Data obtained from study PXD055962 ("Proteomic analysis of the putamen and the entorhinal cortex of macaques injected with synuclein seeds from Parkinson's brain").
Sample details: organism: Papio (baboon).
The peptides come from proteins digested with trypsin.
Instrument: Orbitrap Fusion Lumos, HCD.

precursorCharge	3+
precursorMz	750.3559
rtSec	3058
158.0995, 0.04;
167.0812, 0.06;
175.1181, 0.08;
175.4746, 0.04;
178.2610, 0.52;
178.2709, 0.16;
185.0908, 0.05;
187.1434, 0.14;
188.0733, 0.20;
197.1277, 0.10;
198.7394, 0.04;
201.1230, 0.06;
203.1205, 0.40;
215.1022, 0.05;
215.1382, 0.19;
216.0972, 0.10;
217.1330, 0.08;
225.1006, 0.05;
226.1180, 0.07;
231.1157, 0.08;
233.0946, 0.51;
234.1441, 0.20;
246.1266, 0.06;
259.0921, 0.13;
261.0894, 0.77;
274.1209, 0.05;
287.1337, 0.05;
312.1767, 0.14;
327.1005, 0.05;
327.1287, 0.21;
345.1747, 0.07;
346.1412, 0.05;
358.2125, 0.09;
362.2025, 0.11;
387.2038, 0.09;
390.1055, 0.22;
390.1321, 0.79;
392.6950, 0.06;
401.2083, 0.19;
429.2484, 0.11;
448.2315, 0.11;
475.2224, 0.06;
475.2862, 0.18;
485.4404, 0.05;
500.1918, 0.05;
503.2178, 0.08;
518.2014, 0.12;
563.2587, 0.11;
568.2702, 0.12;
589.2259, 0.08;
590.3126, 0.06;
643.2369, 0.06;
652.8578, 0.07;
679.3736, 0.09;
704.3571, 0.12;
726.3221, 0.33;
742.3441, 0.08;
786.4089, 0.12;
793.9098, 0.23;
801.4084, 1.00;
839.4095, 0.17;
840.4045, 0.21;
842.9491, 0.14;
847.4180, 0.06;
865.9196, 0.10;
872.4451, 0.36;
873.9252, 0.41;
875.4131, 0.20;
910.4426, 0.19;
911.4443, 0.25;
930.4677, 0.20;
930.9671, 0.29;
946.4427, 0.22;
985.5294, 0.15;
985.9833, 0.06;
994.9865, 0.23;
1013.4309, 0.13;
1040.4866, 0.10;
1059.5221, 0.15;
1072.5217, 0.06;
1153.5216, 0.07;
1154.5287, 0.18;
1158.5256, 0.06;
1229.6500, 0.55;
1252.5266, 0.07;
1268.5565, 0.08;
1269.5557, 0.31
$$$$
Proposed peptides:
  MEEIC(+57.02)GGDKPFLAPNDLQSK - 0.99
Chemical formula: C96H153N25O33S2; Monoisotopic mass: 2248.0504 Da; Intensity explained: 54%; Source protein: Atlastin-1 (ATL1, A0A2I3LHZ9); Residues: 371-390; Observed mass: 2248.046 Da
Assigned peaks: 216.0972 (int(QS)); 233.0946 (a2); 234.1441 (y2); 246.1266 (int(IC(+57.02)-CO)); 259.0921 (int(EE)); 261.0894 (b2); 274.1209 (int(IC(+57.02))); 327.1287 (int(PND)); 345.1747 (y3-NH3); 358.2125 (int(PFL)); 362.2025 (y3); 390.1055 (int(C(+57.02)GGD)); 390.1321 (b3); 392.6950 (y7-NH3²⁺); 401.2083 (y7²⁺); 429.2484 (int(PFLA)); 475.2224 (a4); 475.2862 (y4); 503.2178 (b4); 568.2702 (int(PNDLQ)); 590.3126 (y5); 679.3736 (y12²⁺); 704.3571 (y6); 793.9098 (y15²⁺); 801.4084 (y7); 872.4451 (y8); 873.9252 (y16²⁺); 930.4677 (y17²⁺); 930.9671 (y17²⁺ 13C); 985.5294 (y9); 985.9833 (y18-H2O²⁺); 994.9865 (y18²⁺); 1229.6500 (y11)